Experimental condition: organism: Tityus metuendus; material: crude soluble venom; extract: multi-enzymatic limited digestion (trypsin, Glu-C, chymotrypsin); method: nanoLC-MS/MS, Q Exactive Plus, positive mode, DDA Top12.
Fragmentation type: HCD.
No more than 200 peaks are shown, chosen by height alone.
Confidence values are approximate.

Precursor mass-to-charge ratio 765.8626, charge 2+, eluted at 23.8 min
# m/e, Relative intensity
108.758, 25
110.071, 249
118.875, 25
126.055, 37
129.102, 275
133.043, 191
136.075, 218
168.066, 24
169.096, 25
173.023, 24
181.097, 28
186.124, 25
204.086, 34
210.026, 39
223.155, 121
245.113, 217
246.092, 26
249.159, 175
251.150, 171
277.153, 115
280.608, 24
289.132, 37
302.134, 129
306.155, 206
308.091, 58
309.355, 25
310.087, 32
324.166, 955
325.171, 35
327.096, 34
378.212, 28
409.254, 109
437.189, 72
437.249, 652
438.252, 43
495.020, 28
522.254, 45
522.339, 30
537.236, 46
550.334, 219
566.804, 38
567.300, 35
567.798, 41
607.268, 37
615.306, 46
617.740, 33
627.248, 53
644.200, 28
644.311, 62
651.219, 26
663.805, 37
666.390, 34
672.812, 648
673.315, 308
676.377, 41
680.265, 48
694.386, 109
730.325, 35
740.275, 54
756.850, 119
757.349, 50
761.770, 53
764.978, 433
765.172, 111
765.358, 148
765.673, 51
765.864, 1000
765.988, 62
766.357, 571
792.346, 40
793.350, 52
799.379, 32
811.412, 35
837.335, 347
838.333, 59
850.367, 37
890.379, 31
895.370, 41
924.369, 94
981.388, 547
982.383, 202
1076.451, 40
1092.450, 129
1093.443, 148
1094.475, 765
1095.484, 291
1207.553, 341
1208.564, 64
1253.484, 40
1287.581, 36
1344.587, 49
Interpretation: SVHILGSPHDGEGPE 99%
Mods: none
Order taken from the database: S1-V2, H9-E12, P14-E15
Identified fragments:
110.07 → imm H
169.10 → b2-H2O
223.16 → int HI-CO
245.11 → y2
251.15 → int HI
302.13 → y3
306.16 → b3-H2O
324.17 → b3
325.17 → b3 isotope
409.25 → a4
437.25 → b4
438.25 → b4 isotope
522.34 → a5
550.33 → b5
663.81 → y13-H2O 2+
666.39 → a7
672.81 → y13 2+
673.32 → y13 2+ isotope
676.38 → b7-H2O
694.39 → b7
740.28 → y7
756.85 → precursor-H2O 2+
757.35 → precursor-H2O 2+ isotope
765.86 → precursor 2+
837.34 → y8
838.33 → y8 isotope
924.37 → y9
981.39 → y10
982.38 → y10 isotope
1094.48 → y11
1095.48 → y11 isotope
1207.55 → y12
1208.56 → y12 isotope